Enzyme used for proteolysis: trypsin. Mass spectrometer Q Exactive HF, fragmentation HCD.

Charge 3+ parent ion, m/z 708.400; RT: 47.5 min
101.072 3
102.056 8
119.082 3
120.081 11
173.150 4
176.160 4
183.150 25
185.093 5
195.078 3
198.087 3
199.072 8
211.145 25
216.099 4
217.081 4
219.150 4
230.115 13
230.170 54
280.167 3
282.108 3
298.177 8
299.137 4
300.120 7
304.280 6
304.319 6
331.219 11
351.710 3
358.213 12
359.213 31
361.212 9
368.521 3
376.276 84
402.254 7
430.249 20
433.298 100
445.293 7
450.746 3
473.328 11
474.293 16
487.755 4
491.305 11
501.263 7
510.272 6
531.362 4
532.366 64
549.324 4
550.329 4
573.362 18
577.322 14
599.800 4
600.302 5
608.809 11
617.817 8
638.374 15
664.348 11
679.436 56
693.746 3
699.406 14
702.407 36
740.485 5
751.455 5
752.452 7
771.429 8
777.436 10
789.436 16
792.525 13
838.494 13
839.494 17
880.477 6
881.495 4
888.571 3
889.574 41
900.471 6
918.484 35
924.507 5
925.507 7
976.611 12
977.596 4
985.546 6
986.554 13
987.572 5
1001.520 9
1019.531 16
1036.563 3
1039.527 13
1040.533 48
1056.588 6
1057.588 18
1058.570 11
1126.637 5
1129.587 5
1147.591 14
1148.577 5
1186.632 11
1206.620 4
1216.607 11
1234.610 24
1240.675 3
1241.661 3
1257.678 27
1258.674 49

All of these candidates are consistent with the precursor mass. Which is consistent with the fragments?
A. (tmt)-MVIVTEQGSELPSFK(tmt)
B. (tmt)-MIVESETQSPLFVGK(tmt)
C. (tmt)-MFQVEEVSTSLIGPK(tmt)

Result: B, (tmt)-MIVESETQSPLFVGK(tmt).

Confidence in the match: 99%
Labelled peaks: {"y1+": 376.276, "y2+": 433.298, "y3+": 532.366, "y4+": 679.436, "y5+": 792.525, "y6+": 889.574, "y6++": 445.293, "y7+": 976.611, "b1+": 361.212, "b2+": 474.293, "b3+": 573.362, "b4+": 702.407, "b5+": 789.436, "b6+": 918.484, "b7+": 1019.531, "b8+": 1147.591, "b9+": 1234.610, "b5-H2O+": 771.429, "b6-H2O+": 900.471, "b7-H2O+": 1001.520, "b8-H2O+": 1129.587, "b9-H2O+": 1216.607, "a9+": 1206.620, "internal PL-CO": 183.150, "internal SP": 185.093, "internal QS-H2O": 198.087, "internal ES-H2O": 199.072, "internal PL": 211.145, "internal QS": 216.099, "internal ES": 217.081, "internal TQ": 230.115, "internal SPL-H2O": 280.167, "internal SPL": 298.177, "internal PLF": 358.213, "immonium Q": 101.072, "immonium E": 102.056, "immonium F": 120.081, "tag ion": 230.170}